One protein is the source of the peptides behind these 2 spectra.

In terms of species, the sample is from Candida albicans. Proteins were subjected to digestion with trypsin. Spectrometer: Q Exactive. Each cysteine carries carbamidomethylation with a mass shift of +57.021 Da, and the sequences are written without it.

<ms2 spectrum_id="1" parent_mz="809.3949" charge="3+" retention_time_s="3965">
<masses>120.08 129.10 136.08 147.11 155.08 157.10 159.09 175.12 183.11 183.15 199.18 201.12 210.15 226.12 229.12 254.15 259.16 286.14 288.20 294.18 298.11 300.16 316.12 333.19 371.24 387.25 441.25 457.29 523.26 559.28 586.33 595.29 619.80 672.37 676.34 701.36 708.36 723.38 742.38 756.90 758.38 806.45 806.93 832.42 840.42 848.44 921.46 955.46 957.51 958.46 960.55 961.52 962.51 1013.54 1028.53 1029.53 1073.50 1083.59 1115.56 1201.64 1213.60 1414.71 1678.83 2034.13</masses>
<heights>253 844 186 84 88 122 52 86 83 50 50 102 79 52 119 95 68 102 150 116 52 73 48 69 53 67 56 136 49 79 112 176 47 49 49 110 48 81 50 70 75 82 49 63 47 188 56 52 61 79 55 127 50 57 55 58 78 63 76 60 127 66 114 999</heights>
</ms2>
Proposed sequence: GVEADLYYTGELSHHEALFFK
Match probability: 99%
Assigned peaks:
m/z 147.11: y1
m/z 294.18: y2
m/z 441.25: y3
m/z 1028.53: y8
m/z 1115.56: y9
m/z 1414.71: y12
m/z 758.38: y13++
m/z 1678.83: y14
m/z 921.46: y15++
m/z 157.10: b2
m/z 286.14: b3
m/z 129.10: a2
m/z 298.11: int. EAD-H2O
m/z 300.16: int. VEA
m/z 316.12: int. EAD
m/z 120.08: F immonium
m/z 136.08: Y immonium

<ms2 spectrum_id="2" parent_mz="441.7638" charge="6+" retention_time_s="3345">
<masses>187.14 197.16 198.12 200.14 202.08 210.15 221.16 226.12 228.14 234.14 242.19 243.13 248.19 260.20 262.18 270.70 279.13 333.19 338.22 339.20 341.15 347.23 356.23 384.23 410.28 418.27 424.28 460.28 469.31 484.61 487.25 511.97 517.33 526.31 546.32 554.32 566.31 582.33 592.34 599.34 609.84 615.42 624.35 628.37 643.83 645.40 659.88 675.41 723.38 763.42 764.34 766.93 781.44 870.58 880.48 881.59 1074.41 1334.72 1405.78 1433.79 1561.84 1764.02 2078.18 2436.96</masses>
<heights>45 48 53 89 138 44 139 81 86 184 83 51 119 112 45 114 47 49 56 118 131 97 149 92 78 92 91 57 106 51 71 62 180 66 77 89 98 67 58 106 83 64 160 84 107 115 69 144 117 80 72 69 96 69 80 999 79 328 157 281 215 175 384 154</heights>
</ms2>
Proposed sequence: LKNLVSNIKEQLRLDHVQVALSK
Match probability: 99%
Assigned peaks:
m/z 234.14: y2
m/z 347.23: y3
m/z 418.27: y4
m/z 517.33: y5
m/z 645.40: y6
m/z 460.28: y12+++
m/z 1764.02: y15
m/z 2078.18: y18
m/z 242.19: b2
m/z 356.23: b3
m/z 469.31: b4
m/z 628.37: y6-NH3
m/z 546.32: y10-H2O++
m/z 338.22: b3-H2O
m/z 339.20: b3-NH3

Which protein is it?
Nif3p (NIF3, A0A1D8PMG0).

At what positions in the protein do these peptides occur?
LKNLVSNIKEQLRLDHVQVALSK (166-188), GVEADLYYTGELSHHEALFFK (211-231).

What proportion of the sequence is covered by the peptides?
44 of its 280 residues (16%).